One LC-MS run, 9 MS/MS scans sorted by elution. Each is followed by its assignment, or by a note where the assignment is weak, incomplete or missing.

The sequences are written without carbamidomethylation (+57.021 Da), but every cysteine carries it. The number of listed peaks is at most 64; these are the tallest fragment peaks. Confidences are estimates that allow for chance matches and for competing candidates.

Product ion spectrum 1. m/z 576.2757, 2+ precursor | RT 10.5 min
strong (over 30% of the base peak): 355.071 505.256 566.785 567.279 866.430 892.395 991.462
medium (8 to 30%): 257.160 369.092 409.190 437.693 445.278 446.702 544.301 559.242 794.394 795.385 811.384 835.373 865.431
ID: GHGPEQGTAGVAA
Match probability: 70%
Peak assignments: [(409.190, "b9-H2O²⁺"), (437.693, "b10-H2O²⁺"), (446.702, "b10²⁺"), (567.279, "prec-H2O²⁺"), (835.373, "b9"), (892.395, "b10"), (991.462, "b11")]

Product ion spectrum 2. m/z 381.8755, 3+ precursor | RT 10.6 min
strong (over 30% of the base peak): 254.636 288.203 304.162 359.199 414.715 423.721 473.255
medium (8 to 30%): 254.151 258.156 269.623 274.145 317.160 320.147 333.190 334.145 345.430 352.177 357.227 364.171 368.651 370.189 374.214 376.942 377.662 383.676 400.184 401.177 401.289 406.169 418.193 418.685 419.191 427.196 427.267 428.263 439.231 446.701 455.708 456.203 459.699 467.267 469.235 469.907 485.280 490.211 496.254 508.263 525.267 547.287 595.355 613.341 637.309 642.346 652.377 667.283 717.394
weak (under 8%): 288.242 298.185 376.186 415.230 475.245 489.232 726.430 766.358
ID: unassigned

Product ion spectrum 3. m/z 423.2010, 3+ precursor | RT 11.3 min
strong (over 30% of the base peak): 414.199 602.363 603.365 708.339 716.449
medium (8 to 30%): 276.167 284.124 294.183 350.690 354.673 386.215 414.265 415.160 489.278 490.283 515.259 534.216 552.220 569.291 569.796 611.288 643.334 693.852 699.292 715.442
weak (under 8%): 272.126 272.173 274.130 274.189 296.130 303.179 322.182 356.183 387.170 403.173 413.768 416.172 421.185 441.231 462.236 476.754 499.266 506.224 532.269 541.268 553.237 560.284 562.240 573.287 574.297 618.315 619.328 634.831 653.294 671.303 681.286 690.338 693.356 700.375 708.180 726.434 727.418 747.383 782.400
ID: unidentified
Part of the spectrum fits: HPGEMFK, 2+, precursor 423.20. Ions: y2 294.183, b4 421.185, b5 552.220, y5 611.288, b6 699.292, y6 708.339

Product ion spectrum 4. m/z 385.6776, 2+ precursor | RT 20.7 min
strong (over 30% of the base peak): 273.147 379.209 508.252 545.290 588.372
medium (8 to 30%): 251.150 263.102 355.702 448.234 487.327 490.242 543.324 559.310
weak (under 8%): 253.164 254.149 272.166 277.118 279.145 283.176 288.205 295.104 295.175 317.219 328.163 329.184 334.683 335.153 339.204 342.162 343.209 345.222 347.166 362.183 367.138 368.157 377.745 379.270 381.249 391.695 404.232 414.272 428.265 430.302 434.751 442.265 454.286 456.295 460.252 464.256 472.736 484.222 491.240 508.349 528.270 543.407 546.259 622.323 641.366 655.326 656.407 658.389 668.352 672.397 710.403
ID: unknown

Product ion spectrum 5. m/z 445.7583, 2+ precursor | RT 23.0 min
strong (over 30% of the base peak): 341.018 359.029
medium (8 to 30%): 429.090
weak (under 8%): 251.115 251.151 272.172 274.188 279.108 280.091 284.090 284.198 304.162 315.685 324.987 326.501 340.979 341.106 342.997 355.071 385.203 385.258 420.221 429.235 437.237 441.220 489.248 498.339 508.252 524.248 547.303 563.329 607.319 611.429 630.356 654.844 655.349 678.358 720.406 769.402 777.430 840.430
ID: AVLVGFER
Match probability: 65%
Peak assignments: [(284.198, "b3"), (304.162, "y2"), (508.252, "y4"), (607.319, "y5"), (720.406, "y6")]

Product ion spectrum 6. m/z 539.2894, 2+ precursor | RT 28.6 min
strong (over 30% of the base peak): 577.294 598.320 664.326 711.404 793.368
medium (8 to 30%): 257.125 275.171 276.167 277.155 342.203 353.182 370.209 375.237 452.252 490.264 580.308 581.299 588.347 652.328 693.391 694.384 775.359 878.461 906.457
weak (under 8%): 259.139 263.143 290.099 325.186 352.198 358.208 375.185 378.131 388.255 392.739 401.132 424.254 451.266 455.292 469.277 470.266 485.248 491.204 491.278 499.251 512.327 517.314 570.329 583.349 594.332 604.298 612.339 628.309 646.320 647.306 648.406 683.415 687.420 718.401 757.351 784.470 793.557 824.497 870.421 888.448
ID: unknown

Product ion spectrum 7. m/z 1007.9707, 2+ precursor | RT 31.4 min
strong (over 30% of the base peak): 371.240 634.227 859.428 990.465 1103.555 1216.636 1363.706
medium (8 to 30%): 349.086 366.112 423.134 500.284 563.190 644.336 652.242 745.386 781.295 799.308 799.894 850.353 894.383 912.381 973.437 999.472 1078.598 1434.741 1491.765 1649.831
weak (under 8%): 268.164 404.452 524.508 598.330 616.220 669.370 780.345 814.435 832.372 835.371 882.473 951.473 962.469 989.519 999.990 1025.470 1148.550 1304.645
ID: no peptide assigned

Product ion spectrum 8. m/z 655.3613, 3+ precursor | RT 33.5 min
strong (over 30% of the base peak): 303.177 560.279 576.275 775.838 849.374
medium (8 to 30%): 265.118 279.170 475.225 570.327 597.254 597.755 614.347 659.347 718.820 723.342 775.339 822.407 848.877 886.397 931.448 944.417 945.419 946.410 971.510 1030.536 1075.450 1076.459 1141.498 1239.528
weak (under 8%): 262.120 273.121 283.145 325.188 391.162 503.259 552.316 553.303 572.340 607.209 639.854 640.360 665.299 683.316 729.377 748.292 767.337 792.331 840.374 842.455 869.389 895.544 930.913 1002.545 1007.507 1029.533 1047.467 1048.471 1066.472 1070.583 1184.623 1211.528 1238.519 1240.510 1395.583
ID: unassigned
Part of the spectrum fits: NAHSATTWSGQYVGGAEAR, 3+, precursor 654.97. Ions: y5 503.259, y6 560.279, y7 659.347, b7 683.316, y8 822.407, b8 869.389, b11 1141.498

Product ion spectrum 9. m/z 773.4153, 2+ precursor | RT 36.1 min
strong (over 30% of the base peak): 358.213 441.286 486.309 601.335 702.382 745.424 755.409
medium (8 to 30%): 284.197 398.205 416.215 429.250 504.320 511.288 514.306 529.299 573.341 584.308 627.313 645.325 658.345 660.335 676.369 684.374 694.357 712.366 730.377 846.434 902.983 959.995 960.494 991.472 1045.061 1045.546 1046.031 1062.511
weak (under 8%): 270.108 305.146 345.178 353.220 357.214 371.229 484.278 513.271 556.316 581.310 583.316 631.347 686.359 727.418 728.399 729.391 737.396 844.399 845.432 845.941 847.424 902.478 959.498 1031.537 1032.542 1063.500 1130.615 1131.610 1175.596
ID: GLSILAFADPDAEVK
Match probability: 75%
Peak assignments: [(353.220, "b4-H2O"), (357.214, "y3-H2O"), (371.229, "b4"), (658.345, "y6"), (844.399, "y8"), (991.472, "y9"), (1062.511, "y10"), (1175.596, "y11")]

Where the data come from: The biological material was derived from Myxococcus xanthus DK 1622. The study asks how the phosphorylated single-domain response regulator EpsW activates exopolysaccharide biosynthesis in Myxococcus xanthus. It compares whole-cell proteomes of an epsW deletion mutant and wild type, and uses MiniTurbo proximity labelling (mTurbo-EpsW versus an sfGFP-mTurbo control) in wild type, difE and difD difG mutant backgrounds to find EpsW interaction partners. Conditions of this sample: strain: DK1622 background; material: cells. Digestion of the proteins employed trypsin. Peptides were fragmented with HCD and the spectra were recorded on Orbitrap Exploris 480.